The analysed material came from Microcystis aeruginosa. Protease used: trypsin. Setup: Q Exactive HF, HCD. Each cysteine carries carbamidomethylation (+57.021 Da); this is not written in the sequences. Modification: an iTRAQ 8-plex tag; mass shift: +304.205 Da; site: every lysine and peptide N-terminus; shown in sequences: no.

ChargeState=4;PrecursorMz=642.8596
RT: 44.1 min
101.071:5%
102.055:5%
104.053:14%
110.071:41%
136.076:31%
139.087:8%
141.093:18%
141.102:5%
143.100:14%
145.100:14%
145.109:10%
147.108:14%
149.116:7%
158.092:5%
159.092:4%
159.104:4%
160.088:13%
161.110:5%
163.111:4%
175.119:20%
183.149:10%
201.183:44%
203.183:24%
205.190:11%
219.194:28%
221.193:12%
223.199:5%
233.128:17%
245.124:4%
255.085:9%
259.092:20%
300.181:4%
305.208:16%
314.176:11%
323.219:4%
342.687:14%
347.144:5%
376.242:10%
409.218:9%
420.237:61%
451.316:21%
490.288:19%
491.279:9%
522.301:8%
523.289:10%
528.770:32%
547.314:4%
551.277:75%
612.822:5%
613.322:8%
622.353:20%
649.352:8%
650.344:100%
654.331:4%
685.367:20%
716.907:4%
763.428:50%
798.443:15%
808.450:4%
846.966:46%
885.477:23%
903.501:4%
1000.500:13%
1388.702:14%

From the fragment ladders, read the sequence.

The uncharged mass of the precursor at m/z 642.8596 (4+) is 2567.409 Da.

The y ladder begins at 19.018 (water plus a proton) and is read from the C-terminus:
y1 175.119: +156.101 = R
y3 409.218: +234.099 = maybe A + Y, or F + S, or H + P; order not shown
y4 522.301: +113.083 = L/I
y5 685.367: +163.066 = Y
y6 798.443: +113.076 = L/I
y7 885.477: +87.034 = S
y8 1000.500: +115.023 = D
Delta (MH+ - last y): 1567.92 = an unread stretch

b fragments, read from the N-terminus, starting with one proton (1.007):
b1 420.237: +419.230 = D with the terminal +304.21
b2 551.277: +131.040 = M
b3 650.344: +99.067 = V
b4 763.428: +113.084 = L/I

Joining the ladders at b 763.428 and y 1000.500: 805.50 = an unread stretch

The steps fix DMVL{805.50}DSLYL{234.099}R, where a mass stands for residues that they leave open. L stands for leucine or isoleucine, which have the same mass.

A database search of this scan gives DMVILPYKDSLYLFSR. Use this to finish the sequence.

The gap of 805.50 is LPYK[iTRAQ8plex], calculated 805.500.
The gap of 234.099 is FS, calculated 234.100.
Calculated mass 2567.428 Da; observed 2567.409 Da.

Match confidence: 0.99
Assigned peaks:
104.053  imm(M)
136.076  imm(Y)
158.092  y(1)-NH3
175.119  y(1)
245.124  y(2)-NH3
305.208  whole tag
409.218  y(3)
420.237  b(1)
522.301  y(4)
523.289  a(2)
551.277  b(2)
622.353  a(3)
650.344  b(3)
685.367  y(5)
716.907  y(9)^2
763.428  b(4)
798.443  y(6)
808.450  internal PYKD
846.966  y(11)^2
885.477  y(7)
903.501  y(12)^2
1000.500  y(8)